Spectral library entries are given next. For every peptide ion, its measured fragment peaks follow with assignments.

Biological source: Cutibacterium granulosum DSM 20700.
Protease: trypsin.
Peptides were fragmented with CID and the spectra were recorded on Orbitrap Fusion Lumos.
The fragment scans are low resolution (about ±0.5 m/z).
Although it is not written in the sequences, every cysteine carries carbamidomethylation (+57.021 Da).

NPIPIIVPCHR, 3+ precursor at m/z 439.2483
(496.5, 100%) = y8²⁺
(569.3, 79%) = y4
(325.2, 48%) = b3
(414.1, 44%) = b8-H2O²⁺
(428.1, 41%)
(648.4, 40%) = b6
(430.4, 37%)
(285.2, 34%) = y4²⁺
(401.4, 28%) = y10³⁺
(553.0, 21%) = y9²⁺
(570.3, 20%) = y4 isotope
(649.5, 18%) = b6 isotope
(497.3, 15%)
(747.5, 14%) = b7
(594.6, 14%)
(322.2, 13%)
(212.1, 13%) = b2
(433.4, 12%) = precursor-H2O³⁺
(308.2, 10%) = b3-NH3
(374.4, 10%) = b7²⁺
(485.3, 9%)
(326.2, 9%)
(535.4, 8%) = b5
(616.9, 8%)
(748.6, 8%) = b7 isotope
(571.2, 7%)
(225.8, 7%)
(473.4, 7%)
(400.6, 6%)
(520.5, 6%)
(668.4, 6%) = y5
(601.5, 6%) = y10²⁺
(334.8, 6%) = y5²⁺
(560.5, 6%)
(459.3, 6%)
(324.3, 6%)
(472.5, 6%)
(494.4, 6%)
(429.0, 6%)
(421.4, 5%)
(375.2, 5%)
(653.4, 5%)
(460.3, 5%)
(553.9, 5%)
(650.4, 5%)
(396.8, 5%)
(262.0, 4%)
(369.1, 4%)
(522.4, 4%)
(406.9, 4%)
(266.2, 4%)
(195.1, 4%) = b2-NH3
(297.2, 4%) = a3
(419.6, 4%)
(512.0, 4%)
(730.5, 4%)
(391.4, 4%) = y6²⁺
(631.5, 4%)
(130.0, 4%)
(590.5, 4%)
(585.5, 3%)
(537.2, 3%)
(424.3, 3%)
(536.5, 3%) = b5 isotope
Confidence in the match: 0.99

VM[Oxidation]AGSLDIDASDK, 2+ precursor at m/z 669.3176
(1091.6, 100%) = y11
(660.2, 69%) = precursor-H2O²⁺
(889.3, 61%)
(651.4, 52%)
(1092.6, 47%) = y11 isotope
(637.5, 42%)
(880.2, 35%)
(1020.6, 34%) = y10
(890.2, 34%)
(620.1, 32%) = y12²⁺
(593.4, 29%)
(763.4, 27%) = y7
(648.2, 25%)
(881.1, 25%)
(684.4, 24%)
(719.7, 24%)
(592.8, 21%)
(883.3, 21%)
(641.4, 21%)
(247.1, 20%) = b2
(661.0, 18%)
(535.3, 18%) = y5
(576.8, 18%)
(662.2, 17%)
(1021.6, 17%) = y10 isotope
(587.4, 17%)
(876.5, 17%) = y8
(769.4, 15%)
(527.4, 15%)
(740.4, 15%)
(939.8, 14%)
(649.7, 14%)
(782.7, 14%)
(230.0, 14%)
(868.4, 14%)
(318.1, 14%) = b3
(827.0, 13%)
(756.9, 13%)
(652.4, 13%)
(523.4, 12%)
(869.5, 12%)
(837.7, 12%)
(859.5, 12%) = y8-NH3
(861.6, 12%)
(663.3, 12%)
(645.6, 12%)
(806.6, 12%)
(963.6, 12%) = y9
(764.4, 12%) = y7 isotope
(757.6, 11%)
(420.2, 11%) = y4
(739.4, 11%)
(720.4, 10%)
(877.6, 10%) = y8 isotope
(804.7, 10%)
(653.1, 10%)
(636.7, 10%)
(570.4, 10%)
(228.1, 10%)
(655.1, 10%)
(886.5, 9%)
(551.4, 9%)
(657.2, 9%)
(598.3, 9%)
Confidence in the match: 0.99

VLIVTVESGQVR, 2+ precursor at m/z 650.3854
(675.4, 100%) = y6
(875.5, 94%) = y8
(459.3, 79%) = y4
(546.3, 70%) = y5
(774.4, 57%) = y7
(607.4, 54%) = b6-H2O
(974.6, 41%) = y9
(326.3, 40%) = b3
(625.5, 39%) = b6
(425.4, 35%) = b4
(676.4, 33%) = y6 isotope
(641.4, 32%) = precursor-H2O²⁺
(526.4, 29%) = b5
(754.5, 27%) = b7
(1125.8, 25%) = b11
(823.5, 22%) = b8-H2O
(213.2, 20%) = b2
(508.4, 20%) = b5-H2O
(841.5, 18%) = b8
(876.5, 18%) = y8 isotope
(402.3, 18%) = y3
(975.6, 17%) = y9 isotope
(1087.7, 17%) = y10
(736.4, 16%) = b7-H2O
(775.4, 15%) = y7 isotope
(547.4, 14%) = y5 isotope
(1026.7, 14%) = b10
(544.4, 13%) = y10²⁺
(608.4, 13%) = b6-H2O isotope
(274.2, 13%) = y2
(690.4, 12%)
(755.4, 12%) = b7 isotope
(522.5, 12%)
(1043.6, 11%)
(689.5, 11%)
(460.3, 11%) = y4 isotope
(512.4, 11%)
(369.3, 10%)
(788.6, 10%)
(281.2, 9%)
(1088.6, 9%) = y10 isotope
(842.7, 9%)
(397.3, 8%) = a4
(494.3, 7%)
(632.5, 7%)
(824.4, 7%) = b8-H2O isotope
(880.5, 7%) = b9-H2O
(642.0, 7%)
(413.3, 6%)
(688.4, 6%)
(565.8, 6%)
(789.5, 6%)
(606.4, 6%)
(571.4, 6%)
(527.4, 6%) = b5 isotope
(509.3, 6%) = b5-H2O isotope
(626.4, 5%) = b6 isotope
(572.4, 5%)
(601.4, 5%)
(589.3, 5%)
(858.5, 5%) = y8-NH3
(286.0, 5%)
(511.1, 5%)
(602.2, 5%)
Confidence in the match: 0.99